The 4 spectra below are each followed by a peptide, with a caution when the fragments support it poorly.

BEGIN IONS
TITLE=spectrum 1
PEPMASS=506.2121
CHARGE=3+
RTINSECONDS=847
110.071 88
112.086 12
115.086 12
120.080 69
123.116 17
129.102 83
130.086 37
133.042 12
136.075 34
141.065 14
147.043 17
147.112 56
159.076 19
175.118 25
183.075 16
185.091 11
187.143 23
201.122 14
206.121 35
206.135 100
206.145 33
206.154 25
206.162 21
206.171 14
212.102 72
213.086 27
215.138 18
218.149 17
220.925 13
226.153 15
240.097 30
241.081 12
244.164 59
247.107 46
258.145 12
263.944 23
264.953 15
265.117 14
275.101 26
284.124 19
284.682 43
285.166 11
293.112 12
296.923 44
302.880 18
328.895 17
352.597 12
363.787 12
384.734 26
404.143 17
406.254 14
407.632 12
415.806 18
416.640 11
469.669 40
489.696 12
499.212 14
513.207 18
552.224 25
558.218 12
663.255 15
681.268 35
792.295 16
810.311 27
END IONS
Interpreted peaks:
y1: 147.11
y2: 218.15
y4: 552.22
y5: 681.27
y6: 810.31
b2: 293.11
y1-H2O: 129.10
y1-NH3: 130.09
y2-NH3: 201.12
y5-H2O: 663.26
y6-H2O: 792.30
b2-H2O: 275.10
b3-H2O: 404.14
a2: 265.12
imm(C(cam)): 133.04
imm(Y): 136.08
Top hit: EYEATLEEC[+71.0371]C[+57.0215]AK (0.90)
Formula: C62H97N15O25S2
Explained intensity: 26%
Precursor neutral mass: 1515.614 Da

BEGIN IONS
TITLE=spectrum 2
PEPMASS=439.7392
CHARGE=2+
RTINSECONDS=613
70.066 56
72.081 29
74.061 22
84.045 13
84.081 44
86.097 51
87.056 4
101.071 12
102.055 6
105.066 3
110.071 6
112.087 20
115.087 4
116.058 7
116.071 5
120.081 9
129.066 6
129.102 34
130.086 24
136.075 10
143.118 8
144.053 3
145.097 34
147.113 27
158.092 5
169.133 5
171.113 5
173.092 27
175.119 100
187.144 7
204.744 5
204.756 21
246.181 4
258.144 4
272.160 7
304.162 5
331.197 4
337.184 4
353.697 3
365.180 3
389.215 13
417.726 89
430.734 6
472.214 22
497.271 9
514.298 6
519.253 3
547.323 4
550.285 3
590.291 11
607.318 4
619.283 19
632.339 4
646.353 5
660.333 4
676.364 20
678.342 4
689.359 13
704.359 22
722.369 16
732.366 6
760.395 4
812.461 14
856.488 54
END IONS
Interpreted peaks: -
Top hit: no confident match
Precursor neutral mass: 877.464 Da

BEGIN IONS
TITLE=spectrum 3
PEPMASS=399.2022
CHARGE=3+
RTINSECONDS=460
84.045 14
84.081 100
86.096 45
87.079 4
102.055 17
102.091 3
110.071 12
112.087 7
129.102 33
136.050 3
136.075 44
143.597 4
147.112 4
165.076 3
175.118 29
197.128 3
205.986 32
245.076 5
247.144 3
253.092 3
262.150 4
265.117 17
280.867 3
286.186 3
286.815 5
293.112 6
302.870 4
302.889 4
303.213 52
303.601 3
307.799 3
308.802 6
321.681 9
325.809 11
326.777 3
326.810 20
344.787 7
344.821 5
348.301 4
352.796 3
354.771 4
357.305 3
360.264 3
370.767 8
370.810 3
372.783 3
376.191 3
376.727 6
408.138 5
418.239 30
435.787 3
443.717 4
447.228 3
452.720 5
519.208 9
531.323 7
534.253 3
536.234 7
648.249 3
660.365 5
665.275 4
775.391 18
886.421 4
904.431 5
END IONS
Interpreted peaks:
y1: 175.12
y2: 303.21
y3: 418.24
y4: 531.32
y5: 660.37
y6: 775.39
y7: 904.43
y7++: 452.72
y8++: 534.25
b4: 536.23
b5: 665.28
y2-NH3: 286.19
y2-NH3++: 143.60
y5-H2O++: 321.68
y7-H2O: 886.42
y7-H2O++: 443.72
b4-NH3: 519.21
b5-NH3: 648.25
int ED: 245.08
int YE-CO: 265.12
int YE: 293.11
int YED: 408.14
imm(E-H2O): 84.05
imm(K-NH3): 84.08
imm(L/I): 86.10
imm(E): 102.06
imm(R-NH3): 112.09
imm(Y): 136.08
Top hit: KYEDEIN[+0.9840]KR (0.99)
Formula: C51H82N14O19
Explained intensity: 67%
Precursor neutral mass: 1194.585 Da

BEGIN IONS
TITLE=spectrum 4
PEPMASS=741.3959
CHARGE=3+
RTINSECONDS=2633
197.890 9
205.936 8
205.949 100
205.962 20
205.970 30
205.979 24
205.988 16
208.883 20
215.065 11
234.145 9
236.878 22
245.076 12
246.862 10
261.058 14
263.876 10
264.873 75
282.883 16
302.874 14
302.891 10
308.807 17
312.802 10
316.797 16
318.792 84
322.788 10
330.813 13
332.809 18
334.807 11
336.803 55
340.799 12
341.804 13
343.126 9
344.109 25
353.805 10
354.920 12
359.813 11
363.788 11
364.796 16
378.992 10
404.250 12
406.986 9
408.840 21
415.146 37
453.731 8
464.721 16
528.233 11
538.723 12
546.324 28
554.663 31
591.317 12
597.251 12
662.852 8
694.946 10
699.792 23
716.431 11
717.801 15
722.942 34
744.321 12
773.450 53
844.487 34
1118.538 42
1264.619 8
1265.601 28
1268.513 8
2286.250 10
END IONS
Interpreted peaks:
y2: 234.15
y4: 404.25
y6: 546.32
y8: 716.43
y9: 773.45
y10: 844.49
b5: 528.23
b10: 1118.54
b11: 1265.60
b7-H2O: 744.32
Top hit: [+43.0058]-GDQALSFLKDFLAGGIAAAVSK (0.25)
Precursor neutral mass: 2221.166 Da

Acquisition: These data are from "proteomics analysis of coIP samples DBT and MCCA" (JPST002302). Sample: Mus musculus. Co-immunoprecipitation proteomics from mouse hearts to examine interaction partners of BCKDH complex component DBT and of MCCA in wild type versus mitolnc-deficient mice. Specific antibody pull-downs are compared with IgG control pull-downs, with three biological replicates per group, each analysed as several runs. Digested with trypsin. For these measurements the instrument was Q Exactive and fragmentation was done by HCD.